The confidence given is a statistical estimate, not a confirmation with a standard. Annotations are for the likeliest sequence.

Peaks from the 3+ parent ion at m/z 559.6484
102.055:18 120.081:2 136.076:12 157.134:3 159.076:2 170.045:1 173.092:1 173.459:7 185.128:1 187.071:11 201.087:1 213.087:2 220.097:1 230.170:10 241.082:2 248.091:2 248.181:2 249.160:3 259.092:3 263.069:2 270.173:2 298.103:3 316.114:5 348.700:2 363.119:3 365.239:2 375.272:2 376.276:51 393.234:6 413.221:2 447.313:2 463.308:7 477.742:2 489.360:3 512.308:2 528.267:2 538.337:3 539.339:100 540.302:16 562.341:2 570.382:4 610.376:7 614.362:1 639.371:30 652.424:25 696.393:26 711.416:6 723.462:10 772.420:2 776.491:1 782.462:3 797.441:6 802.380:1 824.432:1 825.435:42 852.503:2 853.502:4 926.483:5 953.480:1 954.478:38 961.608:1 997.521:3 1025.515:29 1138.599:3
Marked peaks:
immonium E	102.055
immonium F	120.081
immonium Y	136.076
int AL-CO	157.134
int GE-CO	159.076
int EA-CO	173.092
int AL	185.128
int GE	187.071
int EA	201.087
whole tag	230.170
int EE-H2O	241.082
int EE	259.092
y2^2	270.173
int GEE-H2O	298.103
int GEE	316.114
a1	365.239
y1	376.276
b1	393.234
a2	512.308
y2	539.339
b2	540.302
b3	639.371
y3	652.424
b4	696.393
y4	723.462
a5	797.441
b5	825.435
y5	852.503
a6	926.483
b6	954.478
a7	997.521
b7	1025.515
b8	1138.599
Candidate sequences:
1. (tmt)-YFVGEEALYK(tmt): 99%
Modifications: a TMT 6/10/11-plex tag on the N-terminus and a TMT 6/10/11-plex tag on K10 | Elemental formula: C75[13C]8H123N13[15N]2O21 | Share of listed intensity explained: 85% | Bonds covered: 9 of 9 | Taxon: Homo sapiens | Precursor neutral mass: 1675.923 Da

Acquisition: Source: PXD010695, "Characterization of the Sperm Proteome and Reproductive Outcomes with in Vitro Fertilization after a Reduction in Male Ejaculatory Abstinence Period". The analysed material came from Homo sapiens. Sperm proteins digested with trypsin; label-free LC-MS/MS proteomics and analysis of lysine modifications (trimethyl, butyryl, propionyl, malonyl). The sample: material: sperm from semen; clinical group: normal. Digested with trypsin. Setup: Orbitrap Fusion, HCD.